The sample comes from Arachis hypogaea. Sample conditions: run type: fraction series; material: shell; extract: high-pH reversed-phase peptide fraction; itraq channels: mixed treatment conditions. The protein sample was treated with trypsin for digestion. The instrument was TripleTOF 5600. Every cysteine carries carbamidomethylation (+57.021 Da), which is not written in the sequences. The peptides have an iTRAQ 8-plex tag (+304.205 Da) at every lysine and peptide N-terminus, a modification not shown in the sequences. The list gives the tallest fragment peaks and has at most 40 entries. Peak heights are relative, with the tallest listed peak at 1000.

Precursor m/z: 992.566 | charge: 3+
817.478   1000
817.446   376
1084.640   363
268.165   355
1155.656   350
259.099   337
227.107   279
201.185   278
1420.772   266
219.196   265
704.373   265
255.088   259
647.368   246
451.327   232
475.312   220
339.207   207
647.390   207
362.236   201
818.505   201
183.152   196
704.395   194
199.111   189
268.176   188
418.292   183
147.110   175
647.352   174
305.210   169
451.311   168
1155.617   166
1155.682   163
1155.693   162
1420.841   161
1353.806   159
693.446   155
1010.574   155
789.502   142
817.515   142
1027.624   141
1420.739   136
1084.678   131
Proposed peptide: GIGN[Deamidated]GLPLGAVVTTPEIASVMNQK, 95%
Modified residues: deamidation on N4
Formula: C117[13C]14H223N33[15N]2O40S
Calculated monoisotopic mass: 2974.6623 Da
Matched intensity: 41%
Bonds covered: 12 of 23
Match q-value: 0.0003
Neutral mass: 2974.676 Da
Order not shown by the fragments: G3-N4, P7-L8, P15-A18, S19-Q23
What each peak is:
451.311 y1
1010.574 y6
1420.772 y10
362.236 b1
475.312 b2
647.368 b4
704.395 b5
817.478 b6
1027.624 b8
1084.640 b9
1155.656 b10
1353.806 b12
268.165 internal GLP